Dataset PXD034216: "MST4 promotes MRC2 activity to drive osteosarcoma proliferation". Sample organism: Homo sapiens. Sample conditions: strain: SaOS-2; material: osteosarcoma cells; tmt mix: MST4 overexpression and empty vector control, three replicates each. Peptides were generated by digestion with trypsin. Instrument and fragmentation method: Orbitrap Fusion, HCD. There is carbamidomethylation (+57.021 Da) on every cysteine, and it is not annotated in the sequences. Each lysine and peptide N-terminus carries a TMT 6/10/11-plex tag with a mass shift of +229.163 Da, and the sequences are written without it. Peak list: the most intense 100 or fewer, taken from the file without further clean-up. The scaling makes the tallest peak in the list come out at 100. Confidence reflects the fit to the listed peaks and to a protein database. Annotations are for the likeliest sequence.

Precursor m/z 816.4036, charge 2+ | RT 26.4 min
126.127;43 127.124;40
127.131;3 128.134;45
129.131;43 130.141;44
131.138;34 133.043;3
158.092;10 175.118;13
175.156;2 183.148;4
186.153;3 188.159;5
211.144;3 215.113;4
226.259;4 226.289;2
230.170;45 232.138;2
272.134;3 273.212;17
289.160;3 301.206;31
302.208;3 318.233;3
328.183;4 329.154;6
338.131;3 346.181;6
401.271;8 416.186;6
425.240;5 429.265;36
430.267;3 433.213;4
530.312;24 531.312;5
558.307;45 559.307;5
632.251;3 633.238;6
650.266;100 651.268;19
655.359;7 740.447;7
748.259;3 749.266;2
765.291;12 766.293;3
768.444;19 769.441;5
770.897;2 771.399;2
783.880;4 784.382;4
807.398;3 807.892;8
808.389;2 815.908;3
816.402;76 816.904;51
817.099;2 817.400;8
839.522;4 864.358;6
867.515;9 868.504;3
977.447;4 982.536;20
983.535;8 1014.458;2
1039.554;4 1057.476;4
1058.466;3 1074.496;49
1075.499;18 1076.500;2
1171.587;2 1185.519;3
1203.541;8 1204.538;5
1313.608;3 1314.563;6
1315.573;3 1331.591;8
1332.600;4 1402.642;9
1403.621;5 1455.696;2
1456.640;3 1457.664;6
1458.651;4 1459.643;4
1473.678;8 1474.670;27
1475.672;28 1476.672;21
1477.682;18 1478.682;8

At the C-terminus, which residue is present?
Arginine, symbol R.

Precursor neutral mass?
1630.793 Da. Working: subtract the proton mass 1.00728 from the m/z, then multiply by 2.

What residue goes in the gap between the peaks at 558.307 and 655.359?
Gap: 97.052 | Match: proline (P) | Residue mass: 97.053

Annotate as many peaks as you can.
126.127: tag reporter; 127.124: tag reporter; 127.131: tag reporter; 128.134: tag reporter; 129.131: tag reporter; 130.141: tag reporter; 131.138: tag reporter; 133.043: imm. C(cam); 158.092: y1-NH3; 175.118: y1; 183.148: int(PL-CO); 211.144: int(PL); 215.113: y2-NH3; 230.170: whole tag; 232.138: y2; 272.134: y3-NH3; 273.212: a1; 289.160: y3; 301.206: b1; 302.208: b1 M+1; 328.183: int(LVD); 329.154: y4-NH3; 346.181: y4; 401.271: a2; 416.186: y5-NH3; 425.240: int(PLVD); 429.265: b2; 430.267: b2 M+1; 433.213: y5; 530.312: a3; 531.312: a3 M+1; 558.307: b3; 559.307: b3 M+1; 632.251: y7-H2O; 633.238: y7-NH3; 650.266: y7; 651.268: y7 M+1; 655.359: b4; 740.447: a5; 748.259: y8-NH3; 749.266: y8-NH3 M+1; 765.291: y8; 766.293: y8 M+1; 768.444: b5; 769.441: b5 M+1; 807.398: precursor-H2O 2+; 807.892: precursor-NH3 2+; 808.389: precursor-NH3 2+ M+1; 816.402: precursor 2+; 816.904: precursor 2+ M+1; 817.400: precursor 2+ M+2; 864.358: y9; 867.515: b6; 977.447: y10; 982.536: b7; 983.535: b7 M+1; 1039.554: b8; 1057.476: y11-NH3; 1074.496: y11; 1075.499: y11 M+1; 1076.500: y11 M+2; 1185.519: y12-H2O; 1203.541: y12; 1204.538: y12 M+1; 1314.563: y13-NH3; 1315.573: y13-NH3 M+1; 1331.591: y13; 1332.600: y13 M+1

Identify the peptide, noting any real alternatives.
AQEPLVDGCSGGGR
Confidence: very high

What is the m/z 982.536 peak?
The signal at m/z 982.536 corresponds to b7, namely the first 7 residues (AQEPLVD), charge 1+.

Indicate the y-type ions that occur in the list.
y1, y2, y3, y4, y5, y7, y8, y9, y10, y11, y12 and y13.

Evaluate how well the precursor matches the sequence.
The calculated value is m/z 816.4041, and the resulting error is -0.6 ppm.